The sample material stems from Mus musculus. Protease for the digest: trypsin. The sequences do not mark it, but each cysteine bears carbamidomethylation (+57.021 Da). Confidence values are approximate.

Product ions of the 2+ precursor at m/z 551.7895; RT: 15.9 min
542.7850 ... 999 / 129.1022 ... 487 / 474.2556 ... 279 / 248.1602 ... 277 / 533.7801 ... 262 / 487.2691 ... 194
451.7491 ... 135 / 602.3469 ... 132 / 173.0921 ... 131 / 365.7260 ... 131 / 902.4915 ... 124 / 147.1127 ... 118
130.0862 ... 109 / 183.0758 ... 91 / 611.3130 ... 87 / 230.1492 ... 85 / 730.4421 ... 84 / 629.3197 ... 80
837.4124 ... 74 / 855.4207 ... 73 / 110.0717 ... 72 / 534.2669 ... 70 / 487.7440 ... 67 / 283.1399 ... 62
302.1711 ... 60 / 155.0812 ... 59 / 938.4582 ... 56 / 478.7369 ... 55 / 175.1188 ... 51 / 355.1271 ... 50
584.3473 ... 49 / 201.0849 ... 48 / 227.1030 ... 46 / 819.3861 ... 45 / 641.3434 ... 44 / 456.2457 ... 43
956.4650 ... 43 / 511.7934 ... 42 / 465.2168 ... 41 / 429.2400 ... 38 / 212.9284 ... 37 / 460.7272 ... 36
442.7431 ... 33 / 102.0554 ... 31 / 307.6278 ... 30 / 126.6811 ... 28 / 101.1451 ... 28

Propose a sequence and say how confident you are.
EAGDKKPETK
Confidence: firm
Runners-up: nothing close

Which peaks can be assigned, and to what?
y1 147.1127, y2 248.1602, y4 474.2556, y5 602.3469, y6 730.4421, y6(2+) 365.7260, y8 902.4915, y8(2+) 451.7491, y9(2+) 487.2691, b2 201.0849, b6 629.3197, b8 855.4207, b9 956.4650, b9(2+) 478.7369, y1-H2O 129.1022, y1-NH3 130.0862, y2-H2O 230.1492, y4-H2O 456.2457, y8-H2O(2+) 442.7431, b2-H2O 183.0758, b4-H2O 355.1271, b6-H2O 611.3130, b8-H2O 837.4124, b9-H2O 938.4582, a1 102.0554, a2 173.0921, parent-H2O(2+) 542.7850, PE internal 227.1030